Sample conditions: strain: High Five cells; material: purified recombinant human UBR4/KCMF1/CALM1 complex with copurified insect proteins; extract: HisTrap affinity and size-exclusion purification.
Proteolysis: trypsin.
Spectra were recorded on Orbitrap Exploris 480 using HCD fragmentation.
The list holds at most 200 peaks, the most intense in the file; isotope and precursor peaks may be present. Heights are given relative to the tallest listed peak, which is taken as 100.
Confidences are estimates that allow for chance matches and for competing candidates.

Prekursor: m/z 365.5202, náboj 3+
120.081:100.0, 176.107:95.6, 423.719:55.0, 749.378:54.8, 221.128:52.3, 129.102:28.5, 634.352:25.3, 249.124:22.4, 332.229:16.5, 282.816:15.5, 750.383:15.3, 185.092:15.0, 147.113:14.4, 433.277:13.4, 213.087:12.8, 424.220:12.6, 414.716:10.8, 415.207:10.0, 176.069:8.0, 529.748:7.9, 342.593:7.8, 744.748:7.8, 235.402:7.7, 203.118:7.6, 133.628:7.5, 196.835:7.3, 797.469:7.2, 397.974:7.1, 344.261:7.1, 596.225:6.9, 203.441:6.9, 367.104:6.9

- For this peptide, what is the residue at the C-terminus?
  Lysine, i.e. K.

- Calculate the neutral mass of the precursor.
  Subtract 1.00728 from the m/z and multiply the result by 3: 1093.539 Da.

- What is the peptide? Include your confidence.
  {"FTPDSNTGKK": "99%"}

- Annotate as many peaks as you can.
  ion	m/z
immonium F	120.081
y1-H2O	129.102
y1	147.113
PD-CO internal	185.092
PD internal	213.087
a2	221.128
b2	249.124
y8^3	282.816
y3	332.229
y8-H2O^2	414.716
y8-NH3^2	415.207
y8^2	423.719
y8^2 13C	424.220
y4	433.277
y6	634.352
y7	749.378
y7 13C	750.383